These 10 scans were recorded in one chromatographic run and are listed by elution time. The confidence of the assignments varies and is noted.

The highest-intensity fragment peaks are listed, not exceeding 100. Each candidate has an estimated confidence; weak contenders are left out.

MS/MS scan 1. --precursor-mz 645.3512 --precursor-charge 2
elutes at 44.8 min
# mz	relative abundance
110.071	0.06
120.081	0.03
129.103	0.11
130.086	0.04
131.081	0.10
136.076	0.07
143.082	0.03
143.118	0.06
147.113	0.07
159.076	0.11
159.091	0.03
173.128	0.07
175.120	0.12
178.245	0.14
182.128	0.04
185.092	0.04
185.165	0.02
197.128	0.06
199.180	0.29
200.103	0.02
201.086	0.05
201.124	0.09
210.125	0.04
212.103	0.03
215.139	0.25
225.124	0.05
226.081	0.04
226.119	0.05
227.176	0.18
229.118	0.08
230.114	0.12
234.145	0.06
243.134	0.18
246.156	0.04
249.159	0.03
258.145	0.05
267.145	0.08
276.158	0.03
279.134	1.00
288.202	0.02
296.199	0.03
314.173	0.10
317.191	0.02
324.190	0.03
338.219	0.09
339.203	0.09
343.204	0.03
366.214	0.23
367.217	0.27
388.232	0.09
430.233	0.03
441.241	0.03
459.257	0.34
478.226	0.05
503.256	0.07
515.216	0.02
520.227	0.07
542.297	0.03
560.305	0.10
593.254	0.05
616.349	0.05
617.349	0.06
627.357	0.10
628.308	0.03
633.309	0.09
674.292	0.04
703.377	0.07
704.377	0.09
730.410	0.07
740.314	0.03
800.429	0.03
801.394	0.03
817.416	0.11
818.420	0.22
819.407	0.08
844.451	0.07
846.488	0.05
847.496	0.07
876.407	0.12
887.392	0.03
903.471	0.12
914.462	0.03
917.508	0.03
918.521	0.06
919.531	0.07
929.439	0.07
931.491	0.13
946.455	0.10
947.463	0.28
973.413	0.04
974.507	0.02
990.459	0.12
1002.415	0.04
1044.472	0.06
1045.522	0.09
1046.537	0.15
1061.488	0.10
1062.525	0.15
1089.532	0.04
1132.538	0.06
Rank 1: LLMSNGLTPQSK picked at isotope +1 (near certain, 99%)
Molecular formula: C55H97N15O18S
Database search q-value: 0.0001
Peak annotations: 129.103 y1-H2O, 130.086 y1-NH3, 147.113 y1, 199.180 a2, 227.176 b2, 234.145 y2, 459.257 y4, 542.297 y5-H2O, 560.305 y5, 730.410 y7, 844.451 y8, 914.462 y9-NH3, 931.491 y9, 1062.525 y10

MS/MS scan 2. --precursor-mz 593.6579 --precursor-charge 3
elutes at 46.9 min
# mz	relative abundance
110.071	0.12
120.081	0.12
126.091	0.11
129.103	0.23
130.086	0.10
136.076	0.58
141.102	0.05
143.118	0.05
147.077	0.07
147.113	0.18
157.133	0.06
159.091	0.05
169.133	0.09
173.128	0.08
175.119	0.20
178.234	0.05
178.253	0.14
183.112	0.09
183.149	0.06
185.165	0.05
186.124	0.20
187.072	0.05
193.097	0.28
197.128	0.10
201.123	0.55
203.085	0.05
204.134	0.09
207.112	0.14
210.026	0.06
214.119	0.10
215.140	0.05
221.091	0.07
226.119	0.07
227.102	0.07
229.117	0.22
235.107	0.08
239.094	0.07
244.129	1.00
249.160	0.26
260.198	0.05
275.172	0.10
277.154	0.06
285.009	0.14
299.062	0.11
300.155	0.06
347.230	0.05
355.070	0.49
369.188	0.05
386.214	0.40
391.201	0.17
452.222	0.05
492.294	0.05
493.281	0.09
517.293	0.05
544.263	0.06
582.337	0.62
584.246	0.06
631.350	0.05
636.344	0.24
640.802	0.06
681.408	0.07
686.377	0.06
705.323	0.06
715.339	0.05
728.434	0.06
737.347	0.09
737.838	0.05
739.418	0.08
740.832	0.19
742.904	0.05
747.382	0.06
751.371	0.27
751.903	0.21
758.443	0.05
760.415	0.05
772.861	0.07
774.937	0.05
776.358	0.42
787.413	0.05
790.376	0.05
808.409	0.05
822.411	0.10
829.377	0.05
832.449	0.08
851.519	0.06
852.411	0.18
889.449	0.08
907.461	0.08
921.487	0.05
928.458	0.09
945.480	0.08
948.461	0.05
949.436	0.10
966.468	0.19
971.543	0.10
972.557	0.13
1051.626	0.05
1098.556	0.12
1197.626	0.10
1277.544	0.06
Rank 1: YLGQEHTVK(+42.01)VPVPGGR (very likely, 90%)
Molecular formula: C80H127N23O23
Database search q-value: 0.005
Peak annotations: 110.071 Imm-H, 126.091 Imm-K(ac)-NH3, 136.076 Imm-Y, 143.118 Imm-K(ac), 175.119 y1, 249.160 a2, 277.154 b2, 369.188 y4-NH3, 386.214 y4, 582.337 y6, 681.408 y7, 742.904 y14-H2O^2, 751.903 y14^2, 829.377 b7, 851.519 y8, 928.458 b8, 1051.626 y10, 1098.556 b9, 1197.626 b10

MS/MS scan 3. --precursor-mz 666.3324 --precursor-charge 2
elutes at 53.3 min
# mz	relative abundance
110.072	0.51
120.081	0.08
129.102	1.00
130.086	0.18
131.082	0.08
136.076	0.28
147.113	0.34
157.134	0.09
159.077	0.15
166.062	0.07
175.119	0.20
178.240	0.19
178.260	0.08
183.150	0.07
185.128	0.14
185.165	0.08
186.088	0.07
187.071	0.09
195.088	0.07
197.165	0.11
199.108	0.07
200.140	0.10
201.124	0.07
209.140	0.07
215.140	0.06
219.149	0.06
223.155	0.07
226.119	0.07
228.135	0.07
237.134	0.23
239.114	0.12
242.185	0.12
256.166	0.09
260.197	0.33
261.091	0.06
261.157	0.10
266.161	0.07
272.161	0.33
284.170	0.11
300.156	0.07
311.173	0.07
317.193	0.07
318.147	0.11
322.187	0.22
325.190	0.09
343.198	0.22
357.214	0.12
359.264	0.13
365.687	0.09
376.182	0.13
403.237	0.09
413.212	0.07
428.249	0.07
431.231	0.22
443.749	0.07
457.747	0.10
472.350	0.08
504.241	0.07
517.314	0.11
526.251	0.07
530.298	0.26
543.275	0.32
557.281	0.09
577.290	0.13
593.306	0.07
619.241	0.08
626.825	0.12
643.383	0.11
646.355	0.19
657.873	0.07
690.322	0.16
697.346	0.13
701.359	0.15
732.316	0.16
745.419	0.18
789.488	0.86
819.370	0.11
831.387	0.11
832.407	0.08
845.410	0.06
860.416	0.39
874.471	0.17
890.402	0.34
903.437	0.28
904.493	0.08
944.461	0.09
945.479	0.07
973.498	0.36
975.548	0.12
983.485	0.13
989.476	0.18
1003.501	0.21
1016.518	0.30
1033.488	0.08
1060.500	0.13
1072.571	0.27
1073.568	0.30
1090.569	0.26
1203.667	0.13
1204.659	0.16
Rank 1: SALAVAEWQDNK (near certain, 99%)
Molecular formula: C58H90N16O20
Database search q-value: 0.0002
Peak annotations: 129.102 y1-H2O, 130.086 y1-NH3, 131.082 a2, 147.113 y1, 159.077 b2, 261.157 y2, 272.161 b3, 325.190 b4-H2O, 343.198 b4, 376.182 y3, 504.241 y4, 690.322 y5, 819.370 y6, 890.402 y7, 989.476 y8, 1060.500 y9

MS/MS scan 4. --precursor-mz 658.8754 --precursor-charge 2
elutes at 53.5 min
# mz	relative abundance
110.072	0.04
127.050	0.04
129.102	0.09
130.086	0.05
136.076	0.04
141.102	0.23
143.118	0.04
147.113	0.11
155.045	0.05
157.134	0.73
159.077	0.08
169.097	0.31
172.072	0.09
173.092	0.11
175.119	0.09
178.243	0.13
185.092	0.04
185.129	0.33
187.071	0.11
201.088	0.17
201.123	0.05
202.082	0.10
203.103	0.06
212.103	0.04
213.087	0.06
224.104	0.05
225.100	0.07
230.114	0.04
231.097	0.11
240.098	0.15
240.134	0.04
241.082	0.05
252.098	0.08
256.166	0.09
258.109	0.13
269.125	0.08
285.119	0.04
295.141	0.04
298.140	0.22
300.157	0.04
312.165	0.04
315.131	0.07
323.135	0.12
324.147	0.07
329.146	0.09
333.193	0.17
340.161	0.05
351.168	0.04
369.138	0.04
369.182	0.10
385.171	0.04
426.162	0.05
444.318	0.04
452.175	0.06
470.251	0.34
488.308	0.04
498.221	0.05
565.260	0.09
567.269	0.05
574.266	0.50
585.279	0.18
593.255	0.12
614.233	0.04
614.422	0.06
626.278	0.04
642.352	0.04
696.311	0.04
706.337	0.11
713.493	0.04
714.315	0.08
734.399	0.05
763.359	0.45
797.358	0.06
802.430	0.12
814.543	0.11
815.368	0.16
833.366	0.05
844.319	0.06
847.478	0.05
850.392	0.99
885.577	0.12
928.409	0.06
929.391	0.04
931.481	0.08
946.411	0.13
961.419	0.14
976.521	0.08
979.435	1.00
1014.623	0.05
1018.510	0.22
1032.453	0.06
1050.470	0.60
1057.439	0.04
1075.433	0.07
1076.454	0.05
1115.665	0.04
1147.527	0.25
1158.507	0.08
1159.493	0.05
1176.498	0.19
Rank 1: SNTEATVK(+42.01)LALK (toss-up, 40%)
Peak annotations: 129.102 y1-H2O, 130.086 y1-NH3, 143.118 Imm-K(ac), 147.113 y1, 202.082 b2, 285.119 b3-H2O, 444.318 y4, 614.422 y5, 713.493 y6, 814.543 y7, 885.577 y8, 1014.623 y9, 1115.665 y10

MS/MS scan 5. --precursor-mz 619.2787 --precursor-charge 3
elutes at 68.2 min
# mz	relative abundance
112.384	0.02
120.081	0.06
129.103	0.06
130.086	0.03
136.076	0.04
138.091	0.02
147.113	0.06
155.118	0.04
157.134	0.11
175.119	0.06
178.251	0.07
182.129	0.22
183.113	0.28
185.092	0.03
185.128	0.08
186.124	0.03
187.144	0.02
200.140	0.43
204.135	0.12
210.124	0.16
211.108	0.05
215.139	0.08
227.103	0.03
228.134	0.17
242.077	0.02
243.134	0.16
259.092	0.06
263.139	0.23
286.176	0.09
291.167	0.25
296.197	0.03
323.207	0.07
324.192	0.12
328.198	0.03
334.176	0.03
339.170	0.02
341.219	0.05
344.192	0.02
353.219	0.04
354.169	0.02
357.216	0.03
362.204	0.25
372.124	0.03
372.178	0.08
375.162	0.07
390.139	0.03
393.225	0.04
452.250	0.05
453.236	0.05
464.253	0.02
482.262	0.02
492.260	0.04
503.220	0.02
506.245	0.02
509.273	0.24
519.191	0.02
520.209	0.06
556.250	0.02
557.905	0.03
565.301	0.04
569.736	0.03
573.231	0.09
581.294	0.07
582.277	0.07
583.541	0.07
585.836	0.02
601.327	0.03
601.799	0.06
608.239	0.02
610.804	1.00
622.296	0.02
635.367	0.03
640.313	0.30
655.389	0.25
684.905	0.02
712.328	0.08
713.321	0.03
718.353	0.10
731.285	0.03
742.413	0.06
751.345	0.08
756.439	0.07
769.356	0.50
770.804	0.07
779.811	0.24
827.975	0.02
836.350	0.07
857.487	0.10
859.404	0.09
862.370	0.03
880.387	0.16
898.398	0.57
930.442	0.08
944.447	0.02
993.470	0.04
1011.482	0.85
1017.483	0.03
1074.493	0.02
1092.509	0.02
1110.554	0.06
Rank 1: ALLPSNDYPEPEYGPR with a calcium ion in place of two protons (+37.947 Da) (unlocalised) (toss-up, 40%)
Peak annotations: 136.076 Imm-Y, 157.134 a2, 175.119 y1, 185.128 b2, 492.260 y4, 520.209 y13^3, 557.905 y14^3, 718.353 y6, 731.285 y12^2, 770.804 y13-H2O^2, 779.811 y13^2, 836.350 y14^2, 944.447 y8

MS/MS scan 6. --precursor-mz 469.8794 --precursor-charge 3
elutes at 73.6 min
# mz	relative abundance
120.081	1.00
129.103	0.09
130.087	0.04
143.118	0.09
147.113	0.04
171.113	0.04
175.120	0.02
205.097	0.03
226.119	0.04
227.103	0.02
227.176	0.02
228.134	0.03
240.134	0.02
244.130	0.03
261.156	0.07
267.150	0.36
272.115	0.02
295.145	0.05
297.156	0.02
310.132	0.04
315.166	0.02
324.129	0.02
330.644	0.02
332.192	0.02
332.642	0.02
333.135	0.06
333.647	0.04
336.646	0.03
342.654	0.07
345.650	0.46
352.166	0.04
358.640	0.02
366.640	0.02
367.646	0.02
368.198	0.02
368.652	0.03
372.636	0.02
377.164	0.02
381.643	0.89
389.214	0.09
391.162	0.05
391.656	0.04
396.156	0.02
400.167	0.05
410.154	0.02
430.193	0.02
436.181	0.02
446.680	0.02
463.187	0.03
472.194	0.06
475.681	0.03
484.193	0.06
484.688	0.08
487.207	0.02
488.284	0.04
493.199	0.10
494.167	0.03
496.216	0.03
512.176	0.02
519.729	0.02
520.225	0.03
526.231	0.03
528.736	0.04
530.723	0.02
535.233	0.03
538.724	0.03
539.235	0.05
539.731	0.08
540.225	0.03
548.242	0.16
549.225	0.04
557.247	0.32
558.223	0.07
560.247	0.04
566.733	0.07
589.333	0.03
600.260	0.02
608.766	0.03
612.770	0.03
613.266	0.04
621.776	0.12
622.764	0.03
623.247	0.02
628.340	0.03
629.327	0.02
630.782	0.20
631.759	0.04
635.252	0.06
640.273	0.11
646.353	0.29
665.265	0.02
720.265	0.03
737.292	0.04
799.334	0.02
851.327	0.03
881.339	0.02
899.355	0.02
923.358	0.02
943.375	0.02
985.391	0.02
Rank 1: FFGLGSDGTVGANK with a calcium ion in place of two protons (+37.947 Da); the site is not settled (very likely, 90%)
Peak annotations: 120.081 Imm-F, 129.103 y1-H2O, 130.087 y1-NH3, 143.118 internal-GL-CO, 147.113 y1, 171.113 internal-GL, 205.097 internal-FG, 228.134 internal-GLG, 244.130 y2-NH3, 261.156 y2, 267.150 a2, 295.145 b2, 315.166 y3-NH3, 332.192 y3, 352.166 b3, 389.214 y4, 391.162 y8-H2O^2, 391.656 y8-NH3^2, 400.167 y8^2, 463.187 y10-H2O^2, 472.194 y10^2, 488.284 y5, 519.729 y11-H2O^2, 520.225 y11-NH3^2, 528.736 y11^2, 548.242 y12-H2O^2, 557.247 y12^2, 589.333 y6, 621.776 y13-H2O^2, 628.340 y7-H2O, 629.327 y7-NH3, 630.782 y13^2, 646.353 y7, 799.334 y8, 943.375 y10

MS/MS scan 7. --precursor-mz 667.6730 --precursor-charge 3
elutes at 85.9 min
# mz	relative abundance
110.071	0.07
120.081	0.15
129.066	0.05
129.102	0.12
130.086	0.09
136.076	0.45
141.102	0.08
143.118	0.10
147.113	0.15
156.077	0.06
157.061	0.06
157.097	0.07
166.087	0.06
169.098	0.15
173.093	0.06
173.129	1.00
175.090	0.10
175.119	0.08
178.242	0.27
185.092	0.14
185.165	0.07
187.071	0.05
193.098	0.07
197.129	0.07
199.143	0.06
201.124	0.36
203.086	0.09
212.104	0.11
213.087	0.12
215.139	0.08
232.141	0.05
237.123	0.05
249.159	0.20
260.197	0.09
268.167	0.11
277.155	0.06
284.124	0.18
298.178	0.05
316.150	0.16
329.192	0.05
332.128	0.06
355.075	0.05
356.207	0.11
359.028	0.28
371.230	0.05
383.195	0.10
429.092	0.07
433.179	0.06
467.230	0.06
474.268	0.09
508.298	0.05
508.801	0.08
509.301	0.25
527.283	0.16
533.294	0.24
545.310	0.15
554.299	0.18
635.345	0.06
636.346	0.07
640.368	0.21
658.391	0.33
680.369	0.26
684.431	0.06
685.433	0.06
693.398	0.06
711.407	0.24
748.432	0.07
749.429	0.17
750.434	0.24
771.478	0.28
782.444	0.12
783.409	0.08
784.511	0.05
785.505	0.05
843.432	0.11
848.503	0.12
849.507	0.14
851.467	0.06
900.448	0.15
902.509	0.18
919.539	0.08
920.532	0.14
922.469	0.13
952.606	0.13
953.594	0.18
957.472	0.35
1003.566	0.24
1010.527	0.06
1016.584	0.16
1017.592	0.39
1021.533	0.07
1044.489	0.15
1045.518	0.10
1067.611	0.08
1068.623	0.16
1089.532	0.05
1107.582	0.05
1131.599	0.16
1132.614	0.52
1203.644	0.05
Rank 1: SPLTGAIAASSSGGYFGSELK picked at isotope +1 (near certain, 99%)
Molecular formula: C88H138N22O31
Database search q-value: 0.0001
Peak annotations: 120.081 Imm-F, 129.102 y1-H2O, 130.086 y1-NH3, 136.076 Imm-Y, 147.113 y1, 157.097 a2, 185.092 b2, 260.197 y2, 298.178 b3, 371.230 y3-H2O, 527.283 b6, 533.294 y5, 640.368 b7, 680.369 y6, 693.398 b8-H2O, 711.407 b8, 782.444 b9, 843.432 y7, 851.467 b10-H2O, 900.448 y8, 957.472 y9

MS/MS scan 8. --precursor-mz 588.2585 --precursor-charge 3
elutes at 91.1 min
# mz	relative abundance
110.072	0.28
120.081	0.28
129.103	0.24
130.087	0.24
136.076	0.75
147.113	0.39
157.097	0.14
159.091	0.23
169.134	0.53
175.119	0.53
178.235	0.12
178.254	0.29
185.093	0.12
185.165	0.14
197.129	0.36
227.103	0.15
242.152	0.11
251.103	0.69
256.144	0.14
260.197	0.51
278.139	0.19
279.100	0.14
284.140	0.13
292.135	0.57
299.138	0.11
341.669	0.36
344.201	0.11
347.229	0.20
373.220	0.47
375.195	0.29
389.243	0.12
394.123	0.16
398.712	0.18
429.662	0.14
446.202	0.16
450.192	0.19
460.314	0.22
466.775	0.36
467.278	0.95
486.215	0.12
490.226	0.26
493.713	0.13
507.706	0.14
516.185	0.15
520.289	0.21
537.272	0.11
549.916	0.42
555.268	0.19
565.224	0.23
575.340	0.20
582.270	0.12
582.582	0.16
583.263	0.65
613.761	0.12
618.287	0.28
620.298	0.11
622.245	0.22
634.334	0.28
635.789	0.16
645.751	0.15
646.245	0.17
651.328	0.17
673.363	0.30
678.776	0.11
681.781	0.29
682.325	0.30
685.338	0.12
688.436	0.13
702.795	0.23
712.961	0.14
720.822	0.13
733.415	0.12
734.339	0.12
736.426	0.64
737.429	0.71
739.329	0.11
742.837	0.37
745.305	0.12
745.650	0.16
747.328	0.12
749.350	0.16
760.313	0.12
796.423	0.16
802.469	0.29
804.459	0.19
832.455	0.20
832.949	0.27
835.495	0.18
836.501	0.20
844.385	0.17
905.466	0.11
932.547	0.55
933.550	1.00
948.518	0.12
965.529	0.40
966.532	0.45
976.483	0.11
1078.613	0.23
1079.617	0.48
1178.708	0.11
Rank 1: DYDVIVDGVDNFPTR, carrying a calcium ion in place of two protons (+37.947 Da) at an undetermined site (likely, 75%)
Peak annotations: 120.081 Imm-F, 136.076 Imm-Y, 175.119 y1, 251.103 a2, 279.100 b2, 373.220 y3, 394.123 b3, 520.289 y4, 549.916 y14^3, 582.582 precursor-NH3^3, 634.334 y5, 635.789 y11^2, 685.338 y12^2, 734.339 y13-NH3^2, 742.837 y13^2, 749.350 y6

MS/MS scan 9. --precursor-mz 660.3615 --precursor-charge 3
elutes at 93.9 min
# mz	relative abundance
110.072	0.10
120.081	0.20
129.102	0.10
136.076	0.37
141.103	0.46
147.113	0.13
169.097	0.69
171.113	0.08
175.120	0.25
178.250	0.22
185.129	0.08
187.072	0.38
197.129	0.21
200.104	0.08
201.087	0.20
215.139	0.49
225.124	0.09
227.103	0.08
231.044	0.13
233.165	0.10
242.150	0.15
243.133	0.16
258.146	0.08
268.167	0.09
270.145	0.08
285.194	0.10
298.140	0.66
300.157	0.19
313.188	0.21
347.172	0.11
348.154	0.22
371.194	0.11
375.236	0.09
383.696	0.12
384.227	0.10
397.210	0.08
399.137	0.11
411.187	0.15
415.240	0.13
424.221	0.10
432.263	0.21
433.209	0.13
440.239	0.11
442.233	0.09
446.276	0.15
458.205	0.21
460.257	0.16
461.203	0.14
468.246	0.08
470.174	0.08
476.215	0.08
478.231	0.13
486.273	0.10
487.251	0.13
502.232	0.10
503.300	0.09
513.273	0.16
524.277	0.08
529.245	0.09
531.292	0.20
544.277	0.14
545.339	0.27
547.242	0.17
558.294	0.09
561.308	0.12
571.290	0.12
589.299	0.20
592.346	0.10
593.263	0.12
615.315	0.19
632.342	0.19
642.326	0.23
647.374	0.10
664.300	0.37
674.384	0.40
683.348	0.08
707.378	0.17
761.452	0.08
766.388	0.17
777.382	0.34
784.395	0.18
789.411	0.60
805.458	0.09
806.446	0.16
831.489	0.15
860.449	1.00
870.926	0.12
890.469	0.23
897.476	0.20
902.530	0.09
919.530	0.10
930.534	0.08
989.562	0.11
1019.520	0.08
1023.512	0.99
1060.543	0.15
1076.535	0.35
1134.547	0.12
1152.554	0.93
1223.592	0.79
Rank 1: RDNTPVTIYLVN(+0.98)GFQLK (very likely, 95%)
Molecular formula: C90H143N23O27
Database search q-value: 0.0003
Peak annotations: 120.081 Imm-F, 129.102 y1-H2O, 136.076 Imm-Y, 147.113 y1, 268.167 y4^2, 383.696 b7-H2O^2, 440.239 b8-H2O^2, 460.257 y8^2, 592.346 y5, 683.348 b6, 707.378 y6, 766.388 b7-H2O, 784.395 b7, 789.411 y7-NH3, 806.446 y7, 860.449 b15^2, 897.476 b8, 919.530 y8, 1060.543 b9

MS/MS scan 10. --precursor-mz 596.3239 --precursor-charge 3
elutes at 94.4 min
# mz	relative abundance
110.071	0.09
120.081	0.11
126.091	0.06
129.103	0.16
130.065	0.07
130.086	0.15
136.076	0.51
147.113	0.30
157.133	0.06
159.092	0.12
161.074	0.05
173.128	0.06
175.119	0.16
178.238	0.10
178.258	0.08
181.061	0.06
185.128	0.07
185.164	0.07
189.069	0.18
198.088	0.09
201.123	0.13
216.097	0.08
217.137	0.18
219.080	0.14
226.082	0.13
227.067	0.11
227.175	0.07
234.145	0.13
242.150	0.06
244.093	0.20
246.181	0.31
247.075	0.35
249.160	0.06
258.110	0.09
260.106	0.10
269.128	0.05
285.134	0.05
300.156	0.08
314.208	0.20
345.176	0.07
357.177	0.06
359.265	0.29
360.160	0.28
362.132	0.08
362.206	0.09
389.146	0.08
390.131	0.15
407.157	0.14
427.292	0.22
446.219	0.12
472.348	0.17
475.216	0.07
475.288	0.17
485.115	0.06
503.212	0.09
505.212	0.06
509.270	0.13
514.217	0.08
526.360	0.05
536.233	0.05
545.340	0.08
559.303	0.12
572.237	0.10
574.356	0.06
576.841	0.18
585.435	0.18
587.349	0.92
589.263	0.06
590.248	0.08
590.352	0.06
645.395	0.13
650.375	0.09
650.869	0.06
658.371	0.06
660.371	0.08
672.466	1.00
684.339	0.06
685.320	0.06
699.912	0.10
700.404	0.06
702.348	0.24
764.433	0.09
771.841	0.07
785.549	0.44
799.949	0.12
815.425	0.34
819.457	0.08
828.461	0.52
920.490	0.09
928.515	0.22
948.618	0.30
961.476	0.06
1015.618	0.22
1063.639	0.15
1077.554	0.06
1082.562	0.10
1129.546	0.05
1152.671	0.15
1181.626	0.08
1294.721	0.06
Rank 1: MGAEVFHSLK(+42.01)AVLQSK (very likely, 90%)
Molecular formula: C80H131N21O23S
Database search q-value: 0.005
Peak annotations: 110.071 Imm-H, 120.081 Imm-F, 126.091 Imm-K(ac)-NH3, 129.103 y1-H2O, 130.086 y1-NH3, 147.113 y1, 161.074 a2, 189.069 b2, 234.145 y2, 258.110 internal-GAE, 260.106 b3, 300.156 internal-AEV, 345.176 y3-NH3, 357.177 internal-GAEV, 362.206 y3, 389.146 b4, 475.288 y4, 574.356 y5, 576.841 y10^2, 645.395 y6, 650.375 y11^2, 699.912 y12^2, 764.433 y13^2, 799.949 y14^2, 819.457 y15-H2O^2, 828.461 y15^2, 1015.618 y9, 1152.671 y10

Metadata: The material is from Moorella thermoacetica ATCC 39073. Sample conditions: strain: ATCC 39073. Peptides were produced with trypsin as the protease. These are HCD spectra acquired on Orbitrap Fusion Lumos.